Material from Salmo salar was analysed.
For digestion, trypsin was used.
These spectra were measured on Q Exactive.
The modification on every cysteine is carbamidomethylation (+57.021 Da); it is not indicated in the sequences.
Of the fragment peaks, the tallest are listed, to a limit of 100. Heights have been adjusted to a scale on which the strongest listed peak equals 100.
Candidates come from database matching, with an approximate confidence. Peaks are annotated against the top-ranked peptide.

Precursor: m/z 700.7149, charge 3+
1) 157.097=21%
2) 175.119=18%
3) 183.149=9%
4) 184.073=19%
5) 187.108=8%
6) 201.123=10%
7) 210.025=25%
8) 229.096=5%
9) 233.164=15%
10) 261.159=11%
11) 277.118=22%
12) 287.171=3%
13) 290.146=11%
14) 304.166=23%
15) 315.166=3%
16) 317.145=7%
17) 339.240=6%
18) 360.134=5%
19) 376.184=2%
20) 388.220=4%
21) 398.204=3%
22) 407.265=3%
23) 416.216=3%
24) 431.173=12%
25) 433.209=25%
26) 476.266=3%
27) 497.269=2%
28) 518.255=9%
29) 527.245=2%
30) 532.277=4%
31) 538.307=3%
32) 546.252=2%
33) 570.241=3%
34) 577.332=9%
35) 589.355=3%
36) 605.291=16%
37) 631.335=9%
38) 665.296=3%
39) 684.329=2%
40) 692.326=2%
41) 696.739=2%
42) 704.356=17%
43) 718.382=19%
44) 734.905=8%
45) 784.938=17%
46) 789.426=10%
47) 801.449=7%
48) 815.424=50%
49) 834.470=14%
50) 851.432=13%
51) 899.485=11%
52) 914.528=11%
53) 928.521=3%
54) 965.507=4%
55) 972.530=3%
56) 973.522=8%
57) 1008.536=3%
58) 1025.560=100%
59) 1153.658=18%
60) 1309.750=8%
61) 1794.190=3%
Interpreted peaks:
157.097 → b1
175.119 → y1
201.123 → internal VT
277.118 → internal FE
290.146 → y2
304.166 → b2
315.166 → internal SAGV
317.145 → internal TSAG
339.240 → internal KPI
376.184 → internal FEV
433.209 → b3
518.255 → y4
532.277 → b4
577.332 → y10²⁺
631.335 → y5
718.382 → y6
784.938 → y15²⁺
815.424 → y7
834.470 → y16²⁺
928.521 → y8
972.530 → y18²⁺
1008.536 → y9-NH3
1025.560 → y9
1153.658 → y10
1309.750 → y12
Match: (+43.01)-LFEVTSAGVKPIPSLVEDR
How sure: strong, 90%
Formula: C94H154N24O30; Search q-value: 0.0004; Neutral mass: 2099.123 Da